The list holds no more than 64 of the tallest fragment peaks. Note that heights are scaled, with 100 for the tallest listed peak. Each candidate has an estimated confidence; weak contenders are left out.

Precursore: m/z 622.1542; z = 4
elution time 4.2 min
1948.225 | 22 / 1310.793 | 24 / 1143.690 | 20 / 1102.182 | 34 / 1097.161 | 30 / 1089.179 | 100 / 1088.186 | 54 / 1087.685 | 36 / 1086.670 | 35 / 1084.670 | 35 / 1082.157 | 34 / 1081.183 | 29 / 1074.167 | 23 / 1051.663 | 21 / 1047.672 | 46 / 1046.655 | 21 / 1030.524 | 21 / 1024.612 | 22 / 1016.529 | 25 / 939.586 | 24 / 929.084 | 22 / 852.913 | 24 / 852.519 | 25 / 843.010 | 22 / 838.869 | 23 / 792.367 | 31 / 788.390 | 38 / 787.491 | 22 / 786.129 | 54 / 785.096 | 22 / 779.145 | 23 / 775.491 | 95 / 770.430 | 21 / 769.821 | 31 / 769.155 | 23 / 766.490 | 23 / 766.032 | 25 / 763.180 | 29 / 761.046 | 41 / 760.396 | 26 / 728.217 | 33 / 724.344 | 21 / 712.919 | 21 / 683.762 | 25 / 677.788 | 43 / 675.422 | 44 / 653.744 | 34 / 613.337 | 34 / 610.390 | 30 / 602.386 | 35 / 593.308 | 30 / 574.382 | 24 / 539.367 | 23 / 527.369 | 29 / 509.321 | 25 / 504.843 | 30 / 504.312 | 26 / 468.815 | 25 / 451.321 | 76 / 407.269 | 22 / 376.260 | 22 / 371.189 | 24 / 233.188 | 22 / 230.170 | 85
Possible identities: {"[TMTpro]-AAGK[TMTpro]GPLATGGIK[TMTpro]K[TMTpro]": "90%"}
PTMs: a TMTpro tag on the N-terminus, a TMTpro tag on K4, a TMTpro tag on K13 and a TMTpro tag on K14; Theoretical neutral mass: 2484.5898 Da; Cleavages seen: 5 of 13; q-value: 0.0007; Species: Homo sapiens
Assignments: y1 = 451.321, y4²⁺ = 527.369, y10²⁺ = 775.491, b3 = 504.312, b4²⁺ = 468.815, b7²⁺ = 602.386, y10-H2O²⁺ = 766.490, y13-H2O²⁺ = 1046.655

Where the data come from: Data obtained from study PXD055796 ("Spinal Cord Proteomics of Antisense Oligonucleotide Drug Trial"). Sample origin: Homo sapiens. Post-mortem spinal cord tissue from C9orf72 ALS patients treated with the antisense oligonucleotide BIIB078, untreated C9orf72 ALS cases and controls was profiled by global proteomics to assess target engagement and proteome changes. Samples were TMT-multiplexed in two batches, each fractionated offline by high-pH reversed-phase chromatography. Protein digestion was performed with trypsin. Mass spectrometer: Orbitrap Astral. Fragmentation method: HCD.